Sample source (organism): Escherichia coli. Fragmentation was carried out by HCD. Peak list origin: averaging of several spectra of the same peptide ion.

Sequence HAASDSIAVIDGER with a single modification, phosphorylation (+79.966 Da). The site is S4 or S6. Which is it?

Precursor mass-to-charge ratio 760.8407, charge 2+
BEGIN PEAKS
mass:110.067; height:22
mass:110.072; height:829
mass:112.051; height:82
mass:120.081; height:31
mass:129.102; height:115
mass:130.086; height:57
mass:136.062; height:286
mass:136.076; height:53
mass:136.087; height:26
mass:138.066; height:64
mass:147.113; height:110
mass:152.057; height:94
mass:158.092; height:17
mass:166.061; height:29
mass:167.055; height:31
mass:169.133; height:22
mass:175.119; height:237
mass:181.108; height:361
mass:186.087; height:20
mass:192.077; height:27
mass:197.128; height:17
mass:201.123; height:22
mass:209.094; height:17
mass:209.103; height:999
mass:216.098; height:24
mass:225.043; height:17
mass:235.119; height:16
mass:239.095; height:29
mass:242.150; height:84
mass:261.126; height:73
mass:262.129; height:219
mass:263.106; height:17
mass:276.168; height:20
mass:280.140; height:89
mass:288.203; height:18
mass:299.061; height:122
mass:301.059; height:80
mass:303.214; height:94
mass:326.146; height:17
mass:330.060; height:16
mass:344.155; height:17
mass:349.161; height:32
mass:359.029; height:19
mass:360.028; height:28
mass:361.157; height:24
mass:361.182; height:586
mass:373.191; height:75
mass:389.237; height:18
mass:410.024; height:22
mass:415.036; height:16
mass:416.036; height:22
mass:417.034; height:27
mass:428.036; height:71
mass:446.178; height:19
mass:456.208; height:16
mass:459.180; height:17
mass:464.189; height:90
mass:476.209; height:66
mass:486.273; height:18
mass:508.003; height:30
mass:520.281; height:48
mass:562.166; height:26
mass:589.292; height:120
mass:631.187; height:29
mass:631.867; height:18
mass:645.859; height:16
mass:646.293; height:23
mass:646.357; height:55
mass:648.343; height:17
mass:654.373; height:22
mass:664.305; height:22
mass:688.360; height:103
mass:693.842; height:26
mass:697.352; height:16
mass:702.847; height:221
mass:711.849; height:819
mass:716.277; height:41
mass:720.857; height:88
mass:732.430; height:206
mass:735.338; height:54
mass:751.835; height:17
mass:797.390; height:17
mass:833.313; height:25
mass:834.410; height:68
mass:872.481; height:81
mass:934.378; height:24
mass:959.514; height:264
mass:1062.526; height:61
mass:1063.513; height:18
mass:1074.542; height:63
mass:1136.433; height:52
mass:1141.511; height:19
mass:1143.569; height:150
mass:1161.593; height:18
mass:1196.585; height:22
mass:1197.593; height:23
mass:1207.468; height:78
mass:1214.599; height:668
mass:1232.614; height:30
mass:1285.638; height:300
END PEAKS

S4 is the modified position, so the peptide reads HAAS(+79.97)DSIAVIDGER. The signal assigned to b5 at 562.166, y9 at 959.514 and y10 at 1074.542 is compatible with S4 and not with S6.

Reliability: 0.99
Explained peaks:
- 110.072: imm(H)
- 158.092: y1-NH3
- 175.119: y1
- 181.108: a2
- 201.123: SI internal
- 209.103: b2
- 262.129: b3-H2O
- 280.140: b3
- 344.155: y3-NH3
- 349.161: b4-H3PO4
- 361.182: y3
- 459.180: y4-NH3
- 464.189: b5-H3PO4
- 476.209: y4
- 562.166: b5
- 589.292: y5
- 631.187: b6-H2O
- 664.305: b7-H3PO4
- 688.360: y6
- 711.849: precursor-H3PO4^2+
- 735.338: b8-H3PO4
- 751.835: precursor-H2O^2+
- 833.313: b8
- 834.410: b9-H3PO4
- 872.481: y8
- 959.514: y9
- 1062.526: b11-H3PO4
- 1063.513: b11-H3PO4 13C
- 1074.542: y10
- 1143.569: y11-H3PO4
- 1214.599: y12-H3PO4
- 1285.638: y13-H3PO4